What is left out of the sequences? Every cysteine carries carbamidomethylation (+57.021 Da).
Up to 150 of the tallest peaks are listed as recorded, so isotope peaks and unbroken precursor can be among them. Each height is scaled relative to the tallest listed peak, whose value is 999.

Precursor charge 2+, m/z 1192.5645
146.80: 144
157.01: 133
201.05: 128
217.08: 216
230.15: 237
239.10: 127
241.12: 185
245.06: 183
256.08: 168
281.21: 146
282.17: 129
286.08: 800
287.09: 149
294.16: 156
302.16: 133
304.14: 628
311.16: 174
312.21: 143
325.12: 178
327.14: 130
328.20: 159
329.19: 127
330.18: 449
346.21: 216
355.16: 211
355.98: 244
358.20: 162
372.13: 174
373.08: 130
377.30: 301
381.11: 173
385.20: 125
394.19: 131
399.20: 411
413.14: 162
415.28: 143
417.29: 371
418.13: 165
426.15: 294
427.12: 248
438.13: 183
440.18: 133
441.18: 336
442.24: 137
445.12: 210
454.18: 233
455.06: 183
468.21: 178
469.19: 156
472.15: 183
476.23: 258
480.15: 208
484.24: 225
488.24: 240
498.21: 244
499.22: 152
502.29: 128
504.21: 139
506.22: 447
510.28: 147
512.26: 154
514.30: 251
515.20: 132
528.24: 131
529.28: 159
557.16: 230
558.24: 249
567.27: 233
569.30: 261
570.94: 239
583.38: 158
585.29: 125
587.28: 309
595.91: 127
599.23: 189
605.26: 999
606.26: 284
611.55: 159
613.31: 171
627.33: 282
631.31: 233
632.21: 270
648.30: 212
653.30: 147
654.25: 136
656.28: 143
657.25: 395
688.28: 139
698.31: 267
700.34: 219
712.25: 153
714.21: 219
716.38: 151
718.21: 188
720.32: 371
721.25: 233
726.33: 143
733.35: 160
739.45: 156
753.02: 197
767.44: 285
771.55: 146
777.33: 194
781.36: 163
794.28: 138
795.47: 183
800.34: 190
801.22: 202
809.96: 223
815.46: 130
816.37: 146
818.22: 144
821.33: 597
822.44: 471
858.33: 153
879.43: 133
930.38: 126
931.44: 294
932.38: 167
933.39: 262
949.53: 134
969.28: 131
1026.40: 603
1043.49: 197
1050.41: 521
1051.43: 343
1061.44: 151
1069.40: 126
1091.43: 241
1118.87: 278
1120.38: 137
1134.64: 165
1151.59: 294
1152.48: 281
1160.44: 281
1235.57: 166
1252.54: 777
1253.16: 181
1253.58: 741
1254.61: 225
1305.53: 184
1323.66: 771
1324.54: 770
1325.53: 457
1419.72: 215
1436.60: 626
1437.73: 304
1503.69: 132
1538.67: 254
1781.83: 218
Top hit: SSELSVDETLATTTQTDVETEK [secure]
Theoretical neutral mass: 2383.1126 Da; Matched intensity: 33%; Backbone bonds with an ion: 16 of 21; Species: Trichodesmium erythraeum; Order taken from the database: S1-E3, E8-T9, T20-K22
Interpreted peaks:
377.30: y3
506.22: y4
605.26: y5
720.32: y6
821.33: y7
949.53: y8
1050.41: y9
1151.59: y10
1252.54: y11
1323.66: y12
1436.60: y13
1781.83: y16
304.14: b3
417.29: b4
504.21: b5
718.21: b7
1061.44: b10
488.24: y4-H2O
157.01: b2-H2O
286.08: b3-H2O
399.20: b4-H2O
585.29: b6-H2O
700.34: b7-H2O
930.38: b9-H2O
1043.49: b10-H2O
476.23: a5
606.26: y5 13C
1051.43: y9 13C
1324.54: y12 13C
1437.73: y13 13C

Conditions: The biological material was derived from Trichodesmium erythraeum IMS101. Sample conditions: strain: IMS101. Enzymatic digestion was performed using trypsin. Source instrument: Orbitrap Fusion. Expect fragment mass errors of up to 0.5 m/z.